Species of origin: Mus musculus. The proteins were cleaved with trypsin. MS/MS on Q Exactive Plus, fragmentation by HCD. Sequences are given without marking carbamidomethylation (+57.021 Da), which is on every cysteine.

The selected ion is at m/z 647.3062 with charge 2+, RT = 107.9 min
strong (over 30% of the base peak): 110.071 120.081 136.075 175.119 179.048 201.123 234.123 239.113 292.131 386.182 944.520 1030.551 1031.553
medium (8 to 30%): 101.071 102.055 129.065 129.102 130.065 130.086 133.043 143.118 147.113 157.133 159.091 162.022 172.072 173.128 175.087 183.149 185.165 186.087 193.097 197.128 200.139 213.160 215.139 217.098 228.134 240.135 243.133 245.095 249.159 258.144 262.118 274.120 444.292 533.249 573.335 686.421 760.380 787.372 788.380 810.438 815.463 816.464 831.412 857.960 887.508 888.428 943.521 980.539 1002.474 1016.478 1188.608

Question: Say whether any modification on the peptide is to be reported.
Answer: No, there is none to report.

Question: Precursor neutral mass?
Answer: The neutral mass is 1292.598 Da, from (m/z − 1.00728) × 2.

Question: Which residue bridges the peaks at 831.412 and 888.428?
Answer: The difference is 57.016, which corresponds to glycine (G), residue mass 57.021.

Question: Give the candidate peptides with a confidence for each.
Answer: THFFLNAGNLC [confident, 99%]

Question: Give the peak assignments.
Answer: 110.071: H immonium; 120.081: F immonium; 133.043: C(cam) immonium; 179.048: y1; 239.113: b2; 274.120: y2-H2O; 292.131: y2; 386.182: b3; 533.249: b4; 760.380: b6; 831.412: b7; 888.428: b8; 1002.474: b9

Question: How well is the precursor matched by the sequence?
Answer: The theoretical m/z is 647.3059, which gives an error of +0.5 ppm.

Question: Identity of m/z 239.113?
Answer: The peak at m/z 239.113 is the ion b2, which here means the first 2 residues (TH), charge 1+.

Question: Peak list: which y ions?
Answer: y1 and y2.